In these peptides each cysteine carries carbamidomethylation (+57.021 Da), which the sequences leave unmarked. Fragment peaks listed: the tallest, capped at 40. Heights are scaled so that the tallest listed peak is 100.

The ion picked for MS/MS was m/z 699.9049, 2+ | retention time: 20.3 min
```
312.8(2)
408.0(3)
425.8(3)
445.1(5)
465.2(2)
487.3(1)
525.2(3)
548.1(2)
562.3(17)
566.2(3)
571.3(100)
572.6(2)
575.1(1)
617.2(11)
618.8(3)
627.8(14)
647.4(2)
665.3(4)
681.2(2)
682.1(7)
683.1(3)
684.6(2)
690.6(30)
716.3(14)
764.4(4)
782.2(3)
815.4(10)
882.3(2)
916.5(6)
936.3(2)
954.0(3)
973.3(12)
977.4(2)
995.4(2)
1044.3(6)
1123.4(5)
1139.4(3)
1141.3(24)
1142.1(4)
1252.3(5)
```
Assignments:
m/z 445.1: y4
m/z 617.2: y6 +GD
m/z 716.3: y7 +V
m/z 815.4: y8 +V
m/z 916.5: y9 +T
m/z 973.3: y10 +G
m/z 1044.3: y11 +A
m/z 1141.3: y12 +P
m/z 571.3: y12 2+
m/z 627.8: y13 2+ +L
m/z 782.2: b9
m/z 1139.4: b13
m/z 1123.4: y12-H2O
m/z 562.3: y12-H2O 2+
m/z 566.2: b7-H2O
m/z 665.3: b8-H2O
m/z 764.4: b9-H2O
m/z 936.3: b11-H2O
m/z 690.6: precursor-H2O 2+
m/z 1142.1: y12 isotope
Peptide call: GSLPAGTVVGDGKIK (99%)
Formula: C61H107N17O20 | Monoisotopic mass: 1397.7878 Da | Explained intensity: 84% | Backbone bonds with an ion: 10 of 14 | Protein match: PTS system mannose-specific EIIAB component (C8U37_10881, A0A2T5IL11) | Location: 149-163 | Species: Trichococcus patagoniensis | Observed mass: 1397.795 Da | Order taken from the database: G1-S2, G10-D11, G12-K13, I14-K15

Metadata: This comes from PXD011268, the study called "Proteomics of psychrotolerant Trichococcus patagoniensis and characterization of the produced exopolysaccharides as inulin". The sample originates from Trichococcus patagoniensis. Conditions of this sample: strain: DSM 18806T; material: cells; treatment: growth at 30 °C; extract: French press lysate, in-gel tryptic digest; fraction: gel slice c. Proteolysis: trypsin. Acquired on LTQ Orbitrap with CID. Expect fragment mass errors of up to 0.5 m/z.